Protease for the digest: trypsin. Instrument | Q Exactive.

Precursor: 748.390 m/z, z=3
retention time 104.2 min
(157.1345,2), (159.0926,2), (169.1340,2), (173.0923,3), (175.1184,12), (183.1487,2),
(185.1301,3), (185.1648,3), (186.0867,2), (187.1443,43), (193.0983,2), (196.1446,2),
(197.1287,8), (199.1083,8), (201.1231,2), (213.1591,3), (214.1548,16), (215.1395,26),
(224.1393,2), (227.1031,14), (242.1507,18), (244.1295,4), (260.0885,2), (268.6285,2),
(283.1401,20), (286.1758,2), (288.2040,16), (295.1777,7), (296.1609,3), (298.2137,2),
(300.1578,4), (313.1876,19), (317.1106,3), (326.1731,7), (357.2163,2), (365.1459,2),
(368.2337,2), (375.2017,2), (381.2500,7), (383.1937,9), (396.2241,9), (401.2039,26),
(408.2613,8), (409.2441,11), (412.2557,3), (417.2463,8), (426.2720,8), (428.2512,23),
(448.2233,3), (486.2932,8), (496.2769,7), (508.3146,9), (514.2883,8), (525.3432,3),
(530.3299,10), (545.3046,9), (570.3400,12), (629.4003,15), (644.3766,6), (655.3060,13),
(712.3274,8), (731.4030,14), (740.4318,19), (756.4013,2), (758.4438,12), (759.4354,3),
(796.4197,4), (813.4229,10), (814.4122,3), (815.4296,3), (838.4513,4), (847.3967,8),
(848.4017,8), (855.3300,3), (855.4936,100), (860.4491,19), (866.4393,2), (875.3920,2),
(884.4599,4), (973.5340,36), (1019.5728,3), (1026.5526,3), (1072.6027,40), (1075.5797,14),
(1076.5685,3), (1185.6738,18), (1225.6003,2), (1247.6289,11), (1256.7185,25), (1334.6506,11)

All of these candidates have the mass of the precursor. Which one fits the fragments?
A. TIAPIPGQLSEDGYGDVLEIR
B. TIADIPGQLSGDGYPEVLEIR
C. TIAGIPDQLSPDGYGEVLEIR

TIADIPGQLSGDGYPEVLEIR, labeled B. A count of matched b and y ions gives 7 for A, 17 for B and 11 for C.

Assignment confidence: 0.99
Fragment annotation:
157.1345,internal IA-CO
175.1184,y1
185.1301,internal IA
185.1648,internal VL-CO
186.0867,internal GQ
187.1443,a2
197.1287,b2-H2O
199.1083,internal PE-CO
201.1231,internal LS
213.1591,internal VL
214.1548,internal QL-CO
215.1395,b2
227.1031,internal PE
242.1507,internal QL
260.0885,internal SGD
283.1401,internal PGQ
286.1758,b3
288.2040,y2
300.1578,internal IAD
317.1106,internal SGDG
326.1731,internal DIP
383.1937,b4-H2O
396.2241,internal IPGQ
401.2039,b4
417.2463,y3
428.2512,y7(2+)
486.2932,a5
496.2769,b5-H2O
514.2883,b5
530.3299,y4
629.4003,y5
740.4318,y6-H2O
758.4438,y6
796.4197,b8
855.4936,y7
1075.5797,y9
1225.6003,b13
1247.6289,y11
1334.6506,y12